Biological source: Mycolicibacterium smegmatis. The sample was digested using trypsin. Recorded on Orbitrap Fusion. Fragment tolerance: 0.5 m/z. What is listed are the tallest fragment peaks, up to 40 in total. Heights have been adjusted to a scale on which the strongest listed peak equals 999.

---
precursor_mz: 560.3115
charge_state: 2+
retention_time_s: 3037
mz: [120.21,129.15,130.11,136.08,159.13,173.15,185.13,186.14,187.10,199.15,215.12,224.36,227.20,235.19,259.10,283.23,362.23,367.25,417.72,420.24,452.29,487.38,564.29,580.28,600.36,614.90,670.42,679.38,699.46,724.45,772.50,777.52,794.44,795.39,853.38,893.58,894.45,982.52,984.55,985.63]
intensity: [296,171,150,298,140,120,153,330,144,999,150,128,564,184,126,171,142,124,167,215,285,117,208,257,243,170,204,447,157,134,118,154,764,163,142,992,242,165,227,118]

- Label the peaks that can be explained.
  452.29 y3 +YNR, 580.28 y4 +Q, 679.38 y5 +V, 794.44 y6 +D, 893.58 y7 +V, 227.20 b2 +LL, 199.15 a2, 136.08 immonium Y, 795.39 y6 isotope, 894.45 y7 isotope

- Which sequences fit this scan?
  LLVDVQYNR
Confidence in the match: 99%
Not ruled out: none found

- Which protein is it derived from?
  UvrABC system protein B (uvrB, A0QYX0), residues 215 to 223.

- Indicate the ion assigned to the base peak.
  m/z 199.15 is labelled a2, which refers to the first 2 residues (LL), charge 1+, minus CO.

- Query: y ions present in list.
  y3, y4, y5, y6 and y7.